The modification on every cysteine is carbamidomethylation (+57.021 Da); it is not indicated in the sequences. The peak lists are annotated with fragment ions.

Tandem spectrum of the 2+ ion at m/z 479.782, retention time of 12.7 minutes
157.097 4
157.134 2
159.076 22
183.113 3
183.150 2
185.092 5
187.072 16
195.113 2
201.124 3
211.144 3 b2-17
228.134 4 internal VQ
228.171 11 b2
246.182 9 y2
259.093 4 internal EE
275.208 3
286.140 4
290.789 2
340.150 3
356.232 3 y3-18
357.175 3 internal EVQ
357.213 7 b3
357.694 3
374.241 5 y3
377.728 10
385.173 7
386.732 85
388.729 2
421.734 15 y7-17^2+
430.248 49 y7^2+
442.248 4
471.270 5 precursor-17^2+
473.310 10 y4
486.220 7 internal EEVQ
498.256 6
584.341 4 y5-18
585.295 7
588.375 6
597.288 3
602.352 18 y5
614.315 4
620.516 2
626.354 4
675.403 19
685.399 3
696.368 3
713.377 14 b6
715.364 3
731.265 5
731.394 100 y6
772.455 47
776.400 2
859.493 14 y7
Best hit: VKEEVQVK [99%]
Molecular formula: C42H75N11O14 | Share of listed intensity explained: 49% | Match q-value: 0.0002 | Neutral mass: 957.549 Da

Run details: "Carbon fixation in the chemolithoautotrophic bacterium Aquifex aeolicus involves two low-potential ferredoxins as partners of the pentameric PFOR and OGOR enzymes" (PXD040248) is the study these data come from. Sample organism: Aquifex aeolicus. Proteolytic enzyme: trypsin. Recorded with HCD fragmentation (instrument: Q Exactive).